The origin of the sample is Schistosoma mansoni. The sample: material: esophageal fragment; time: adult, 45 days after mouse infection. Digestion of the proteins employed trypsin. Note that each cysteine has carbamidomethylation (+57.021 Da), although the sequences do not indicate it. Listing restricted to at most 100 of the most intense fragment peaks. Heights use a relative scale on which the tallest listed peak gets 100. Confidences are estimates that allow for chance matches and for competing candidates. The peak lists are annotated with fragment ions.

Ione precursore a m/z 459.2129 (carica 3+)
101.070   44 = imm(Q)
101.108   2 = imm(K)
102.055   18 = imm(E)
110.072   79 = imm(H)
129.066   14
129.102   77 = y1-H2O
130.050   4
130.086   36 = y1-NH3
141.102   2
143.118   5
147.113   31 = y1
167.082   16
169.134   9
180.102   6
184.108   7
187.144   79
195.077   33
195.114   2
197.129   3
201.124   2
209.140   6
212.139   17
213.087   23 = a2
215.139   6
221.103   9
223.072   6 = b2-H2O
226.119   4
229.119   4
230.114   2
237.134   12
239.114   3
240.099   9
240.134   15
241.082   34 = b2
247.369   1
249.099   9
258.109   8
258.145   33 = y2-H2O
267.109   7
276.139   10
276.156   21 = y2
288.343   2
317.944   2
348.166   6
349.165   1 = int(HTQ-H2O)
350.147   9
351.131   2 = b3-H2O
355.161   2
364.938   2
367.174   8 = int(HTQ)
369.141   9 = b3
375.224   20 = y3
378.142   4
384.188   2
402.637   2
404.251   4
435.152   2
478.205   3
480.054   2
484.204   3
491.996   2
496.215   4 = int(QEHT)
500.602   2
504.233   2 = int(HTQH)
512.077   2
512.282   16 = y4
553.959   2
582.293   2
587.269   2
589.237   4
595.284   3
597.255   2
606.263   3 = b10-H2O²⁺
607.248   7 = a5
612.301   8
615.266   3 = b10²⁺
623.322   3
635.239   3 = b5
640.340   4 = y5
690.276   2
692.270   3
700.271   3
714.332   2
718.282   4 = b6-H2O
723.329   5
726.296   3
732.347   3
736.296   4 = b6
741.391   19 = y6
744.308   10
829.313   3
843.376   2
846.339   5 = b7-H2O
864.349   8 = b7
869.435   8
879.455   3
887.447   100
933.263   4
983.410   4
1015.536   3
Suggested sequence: (-17.03)-QEQEHTQHVEK, probability 99%
PTMs: cyclisation to pyroglutamate on the N-terminus | Mass error: +0.3 ppm | Intensity explained: 49% | Backbone bonds with an ion: 8 of 10 | Order not shown by the fragments: Q1-E2, E4-H5